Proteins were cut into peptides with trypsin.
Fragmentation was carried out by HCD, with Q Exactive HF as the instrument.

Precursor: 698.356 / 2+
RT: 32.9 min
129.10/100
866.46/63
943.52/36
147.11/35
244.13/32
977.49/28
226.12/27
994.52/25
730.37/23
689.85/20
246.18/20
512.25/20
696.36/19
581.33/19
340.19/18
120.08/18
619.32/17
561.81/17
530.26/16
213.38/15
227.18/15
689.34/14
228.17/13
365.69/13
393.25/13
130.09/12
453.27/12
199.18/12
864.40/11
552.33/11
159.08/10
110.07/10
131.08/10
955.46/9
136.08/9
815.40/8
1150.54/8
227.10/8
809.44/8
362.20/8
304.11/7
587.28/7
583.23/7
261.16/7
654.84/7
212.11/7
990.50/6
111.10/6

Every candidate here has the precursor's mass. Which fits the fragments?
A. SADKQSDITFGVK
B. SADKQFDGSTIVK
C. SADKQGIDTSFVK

Pick C, SADKQGIDTSFVK. How many b and y ions match? 10 for A, 10 for B and 15 for C.

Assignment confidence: 90%
Peak annotations: 147.11 = y1, 246.18 = y2, 393.25 = y3, 581.33 = y5, 696.36 = y6, 809.44 = y7, 866.46 = y8, 994.52 = y9, 561.81 = y10^2, 619.32 = y11^2, 654.84 = y12^2, 159.08 = b2, 530.26 = b5, 587.28 = b6, 1150.54 = b11, 129.10 = y1-H2O, 130.09 = y1-NH3, 228.17 = y2-H2O, 977.49 = y9-NH3, 512.25 = b5-H2O, 131.08 = a2, 689.85 = precursor-NH3^2, 244.13 = DK internal, 120.08 = immonium F